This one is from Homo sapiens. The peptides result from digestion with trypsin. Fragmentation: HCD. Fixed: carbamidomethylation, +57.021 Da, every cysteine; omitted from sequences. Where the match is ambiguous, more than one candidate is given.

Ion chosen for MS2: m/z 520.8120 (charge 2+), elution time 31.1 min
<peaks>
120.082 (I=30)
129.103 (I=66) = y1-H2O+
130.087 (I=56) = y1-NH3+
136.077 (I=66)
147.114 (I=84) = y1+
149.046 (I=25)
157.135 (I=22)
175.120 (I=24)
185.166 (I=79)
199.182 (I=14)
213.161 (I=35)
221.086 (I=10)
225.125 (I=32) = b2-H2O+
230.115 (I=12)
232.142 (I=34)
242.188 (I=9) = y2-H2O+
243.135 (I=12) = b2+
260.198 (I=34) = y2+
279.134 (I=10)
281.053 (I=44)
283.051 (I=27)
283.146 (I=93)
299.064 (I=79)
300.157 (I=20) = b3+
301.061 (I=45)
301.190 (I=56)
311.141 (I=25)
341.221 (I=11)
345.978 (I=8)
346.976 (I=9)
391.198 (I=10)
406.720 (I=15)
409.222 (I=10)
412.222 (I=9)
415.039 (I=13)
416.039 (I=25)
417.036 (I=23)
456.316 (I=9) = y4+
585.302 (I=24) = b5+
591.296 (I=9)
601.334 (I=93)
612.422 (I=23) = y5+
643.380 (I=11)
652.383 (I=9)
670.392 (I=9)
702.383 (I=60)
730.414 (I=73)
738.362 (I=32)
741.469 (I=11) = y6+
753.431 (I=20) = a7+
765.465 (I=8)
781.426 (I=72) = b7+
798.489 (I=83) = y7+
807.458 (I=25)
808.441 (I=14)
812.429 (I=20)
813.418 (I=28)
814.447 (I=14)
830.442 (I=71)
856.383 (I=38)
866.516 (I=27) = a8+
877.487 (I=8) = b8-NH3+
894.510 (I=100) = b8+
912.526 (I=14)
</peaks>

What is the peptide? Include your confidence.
{"[Acetyl]-SIGERPVLK": 0.99}

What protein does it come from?
Protein FAM3B (FAM3B, P58499), residues 46 to 54.

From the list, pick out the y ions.
y1, y2, y4, y5, y6 and y7.